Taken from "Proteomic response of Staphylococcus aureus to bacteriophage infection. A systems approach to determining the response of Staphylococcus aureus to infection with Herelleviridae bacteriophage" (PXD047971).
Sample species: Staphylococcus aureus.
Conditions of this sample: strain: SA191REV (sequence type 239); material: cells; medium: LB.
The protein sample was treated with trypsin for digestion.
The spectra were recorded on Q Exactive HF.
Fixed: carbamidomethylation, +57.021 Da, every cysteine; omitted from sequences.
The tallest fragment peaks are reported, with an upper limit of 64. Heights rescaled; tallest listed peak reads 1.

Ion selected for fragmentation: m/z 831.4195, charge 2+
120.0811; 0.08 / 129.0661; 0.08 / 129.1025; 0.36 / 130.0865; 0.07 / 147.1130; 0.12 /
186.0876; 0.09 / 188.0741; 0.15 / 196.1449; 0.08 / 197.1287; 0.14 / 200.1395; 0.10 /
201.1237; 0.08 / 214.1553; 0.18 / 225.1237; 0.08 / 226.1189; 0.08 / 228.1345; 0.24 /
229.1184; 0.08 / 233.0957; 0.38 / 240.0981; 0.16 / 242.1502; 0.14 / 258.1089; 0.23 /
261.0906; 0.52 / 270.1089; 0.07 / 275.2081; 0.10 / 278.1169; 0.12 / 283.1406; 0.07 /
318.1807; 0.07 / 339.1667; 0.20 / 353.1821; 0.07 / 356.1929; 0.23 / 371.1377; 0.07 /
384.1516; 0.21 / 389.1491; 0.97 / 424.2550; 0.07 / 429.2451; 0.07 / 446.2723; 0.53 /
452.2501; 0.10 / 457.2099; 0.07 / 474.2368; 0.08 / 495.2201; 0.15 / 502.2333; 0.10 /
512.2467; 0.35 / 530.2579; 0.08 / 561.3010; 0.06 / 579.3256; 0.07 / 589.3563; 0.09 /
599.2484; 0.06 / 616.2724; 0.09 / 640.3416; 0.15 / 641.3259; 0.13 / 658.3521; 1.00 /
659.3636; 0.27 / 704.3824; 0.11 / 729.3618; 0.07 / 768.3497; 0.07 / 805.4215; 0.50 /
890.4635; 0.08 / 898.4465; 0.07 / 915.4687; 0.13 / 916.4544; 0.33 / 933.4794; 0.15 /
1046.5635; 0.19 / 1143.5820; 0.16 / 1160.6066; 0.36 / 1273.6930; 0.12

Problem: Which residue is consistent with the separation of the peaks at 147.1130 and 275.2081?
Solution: Spacing 128.0951 -> lysine (K), residue mass 128.0950.

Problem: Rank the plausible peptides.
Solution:
  MEQINIQFPDGNKK (confidence 0.99)

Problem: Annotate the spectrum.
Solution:
* 120.0811 = immonium F
* 129.1025 = y1-H2O
* 130.0865 = y1-NH3
* 147.1130 = y1
* 200.1395 = IN-CO internal
* 214.1553 = QI-CO internal
* 228.1345 = IN internal
* 233.0957 = a2
* 240.0981 = EQ-H2O internal
* 242.1502 = QI internal
* 258.1089 = EQ internal
* 261.0906 = b2
* 270.1089 = PDG internal
* 275.2081 = y2
* 356.1929 = QIN internal
* 371.1377 = b3-H2O
* 384.1516 = PDGN internal
* 389.1491 = b3
* 429.2451 = y4-NH3
* 446.2723 = y4
* 474.2368 = a4
* 502.2333 = b4
* 512.2467 = PDGNK internal
* 561.3010 = y5
* 599.2484 = b5-NH3
* 616.2724 = b5
* 640.3416 = y6-H2O
* 641.3259 = y6-NH3
* 658.3521 = y6
* 729.3618 = b6
* 805.4215 = y7
* 915.4687 = y8-H2O
* 916.4544 = y8-NH3
* 933.4794 = y8
* 1046.5635 = y9
* 1143.5820 = y10-NH3
* 1160.6066 = y10
* 1273.6930 = y11

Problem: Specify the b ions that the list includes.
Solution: b2, b3, b4, b5 and b6.

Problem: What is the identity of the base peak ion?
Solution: For m/z 658.3521, the assignment is y6: the last 6 residues (PDGNKK), charge 1+.

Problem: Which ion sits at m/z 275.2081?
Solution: Ion y2 is the peak at m/z 275.2081: the last 2 residues (KK), charge 1+.